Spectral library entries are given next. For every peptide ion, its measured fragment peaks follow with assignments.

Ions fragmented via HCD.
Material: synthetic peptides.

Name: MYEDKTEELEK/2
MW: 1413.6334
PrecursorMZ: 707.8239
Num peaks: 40
129.10 32 y1-H2O
130.09 17 y1-NH3
136.08 28 Y immonium
147.11 20 y1
222.09 29
226.12 6
231.10 6 int. TE
240.13 6
244.13 7 int. DK
258.14 19 y2-H2O
265.12 9 int. YE-CO
267.12 100 a2
276.16 12 y2
293.11 8 int. YE
295.11 16 b2
355.16 4 int. EDK-H2O
360.14 13 int. TEE
373.17 4 int. EDK
389.24 9 y3
408.14 7 int. YED
438.20 4
456.21 4
473.23 4 int. TEEL
474.22 4 int. EDKT
518.28 10 y4
551.77 5 y9-H2O²⁺
585.25 5
603.26 6
642.31 5 y10²⁺
647.32 9 y5
714.29 4
730.37 5 y6-H2O
732.31 6
748.37 18 y6
845.39 5
876.47 10 y7
991.49 12 y8
1102.52 4 y9-H2O
1120.54 12 y9
1283.61 4 y10
Match probability: 0.99